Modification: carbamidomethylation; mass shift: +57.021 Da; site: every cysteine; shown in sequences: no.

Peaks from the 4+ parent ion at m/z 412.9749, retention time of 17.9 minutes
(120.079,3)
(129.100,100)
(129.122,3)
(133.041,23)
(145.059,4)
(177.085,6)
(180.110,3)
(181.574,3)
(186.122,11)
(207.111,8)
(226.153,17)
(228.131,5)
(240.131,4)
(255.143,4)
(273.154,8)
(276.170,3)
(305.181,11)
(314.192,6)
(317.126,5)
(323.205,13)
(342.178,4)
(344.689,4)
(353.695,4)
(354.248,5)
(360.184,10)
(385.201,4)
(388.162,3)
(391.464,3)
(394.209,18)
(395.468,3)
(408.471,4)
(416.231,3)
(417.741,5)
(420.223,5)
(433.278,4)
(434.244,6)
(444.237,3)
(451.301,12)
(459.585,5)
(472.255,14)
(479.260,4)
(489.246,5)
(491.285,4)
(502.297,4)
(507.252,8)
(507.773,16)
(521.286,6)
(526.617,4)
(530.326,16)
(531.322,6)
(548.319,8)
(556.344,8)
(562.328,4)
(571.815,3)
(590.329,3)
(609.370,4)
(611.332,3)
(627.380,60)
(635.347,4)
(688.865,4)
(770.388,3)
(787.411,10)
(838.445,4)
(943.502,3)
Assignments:
- y2+ +SA, 177.085
- y3+ +K, 305.181
- y4+ +K, 433.278
- y5+ +P, 530.326
- y6+ +P, 627.380
- y6++, 314.192
- y7+ +C, 787.411
- y7++, 394.209
- y9+ +GV, 943.502
- y9++, 472.255
- y10++ +A, 507.773
- y11++ +K, 571.815
- y13++ +SF, 688.865
- y13+++, 459.585
- y15+++ +GK, 521.286
- b2+ +SG, 145.059
- b3+ +K, 273.154
- b4+ +S, 360.184
- b5+ +F, 507.252
- b6+ +K, 635.347
- b7++ +A, 353.695
- b8+++ +G, 255.143
- y6-H2O+, 609.370
- y7-NH3+, 770.388
- y7-H2O++, 385.201
- b4-H2O+, 342.178
- b5-H2O+, 489.246
- b7-H2O++, 344.689
- a5+, 479.260
- precursor-H2O++++, 408.471
- internal-GK, 186.122
- internal-PK, 226.153
- internal-AGV, 228.131
- internal-FK, 276.170
- internal-GVC, 317.126
- internal-PPK, 323.205
- internal-PKK, 354.248
- internal-AGVC, 388.162
- internal-GKSF, 420.223
- internal-PPKK, 451.301
- imm F, 120.079
- imm C(cam), 133.041
Candidates, best first:
1. SGKSFKAGVCPPKKSA [0.99]
PTMs: only the fixed ones; Theoretical neutral mass: 1647.8767 Da; Precursor mass error: -3.7 ppm; Bond coverage: 14 of 15; Species: Homo sapiens; Residues the ladder does not order: S15-A16

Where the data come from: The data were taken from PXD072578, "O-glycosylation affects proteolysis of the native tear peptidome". The sample was prepared from Homo sapiens. The sample: material: tear fluid; extract: endogenous peptides (10 kDa filtrate). No digest: the peptides were measured without adding a protease. Acquisition: HCD on Orbitrap Eclipse.